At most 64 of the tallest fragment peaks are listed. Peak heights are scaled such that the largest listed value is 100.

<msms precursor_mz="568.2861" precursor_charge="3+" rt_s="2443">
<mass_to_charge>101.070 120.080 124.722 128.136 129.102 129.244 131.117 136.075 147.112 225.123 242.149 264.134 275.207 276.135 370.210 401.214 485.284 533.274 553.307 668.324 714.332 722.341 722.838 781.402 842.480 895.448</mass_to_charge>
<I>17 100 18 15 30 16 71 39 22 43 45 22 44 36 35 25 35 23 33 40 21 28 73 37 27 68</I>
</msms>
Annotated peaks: 147.11: y1 +K | 275.21: y2 +K | 553.31: y4 +YD | 668.32: y5 +D | 781.40: y6 +L | 895.45: y7 +N | 242.15: b2 +LQ | 370.21: b3 +Q | 533.27: b4 +Y | 129.10: y1-H2O | 722.34: y11-H2O²⁺ | 722.84: y11-NH3²⁺ | 225.12: b2-NH3 | 276.14: int. FQ | 101.07: imm. Q | 120.08: imm. F | 136.08: imm. Y
Plausible peptides:
1. LQQYFQNLDYDKK (99%)
Mods: none
Molecular formula: C78H115N19O24
Calculated monoisotopic mass: 1701.8362 Da
Intensity explained: 74%
Bond coverage: 9 of 12
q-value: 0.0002

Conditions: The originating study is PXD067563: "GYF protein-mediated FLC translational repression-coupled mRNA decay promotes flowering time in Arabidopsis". Source species: Arabidopsis thaliana. Conditions of this sample: material: seedlings; time: 1 week old; genotype: gyf-1 complemented with pGYF1-GYF1-GFP; treatment: GFP-Trap pull-down; extract: GFP-Trap immunoprecipitate, on-bead digest. Digestion enzyme: trypsin. Instrument = Orbitrap Eclipse; fragmentation = HCD.